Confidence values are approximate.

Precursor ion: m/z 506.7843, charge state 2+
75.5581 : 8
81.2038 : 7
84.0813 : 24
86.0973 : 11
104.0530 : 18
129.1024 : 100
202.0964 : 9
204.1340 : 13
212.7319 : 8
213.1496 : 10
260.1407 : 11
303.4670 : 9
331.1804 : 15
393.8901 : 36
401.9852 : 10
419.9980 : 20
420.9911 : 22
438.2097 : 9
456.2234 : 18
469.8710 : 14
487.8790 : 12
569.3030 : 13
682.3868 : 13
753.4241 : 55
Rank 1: MKAIIHDGK
Confidence: 99%
PTMs: none; Formula: C44H77N13O12S; Calculated monoisotopic mass: 1011.5535 Da; Bonds covered: 5 of 8; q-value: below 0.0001; From protein: Oxidoreductase (BATR1942_07305, A0ABN3Z8R7); Protein's organism: Bacillus atrophaeus
Explained peaks:
imm K-NH3 84.0813
imm L/I 86.0973
imm M 104.0530
y1-H2O 129.1024
y2 204.1340
b2 260.1407
b3 331.1804
y4-H2O 438.2097
y4 456.2234
y5 569.3030
y6 682.3868
y7 753.4241

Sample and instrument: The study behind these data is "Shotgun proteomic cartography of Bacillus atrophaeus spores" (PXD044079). Sample from Bacillus atrophaeus ATCC 9372. Spore proteins briefly migrated on SDS-PAGE, excised as a single band, trypsin digested, and analysed by LC-MS/MS on a Q Exactive HF. The enzyme used for digestion was trypsin. Instrument: Q Exactive HF.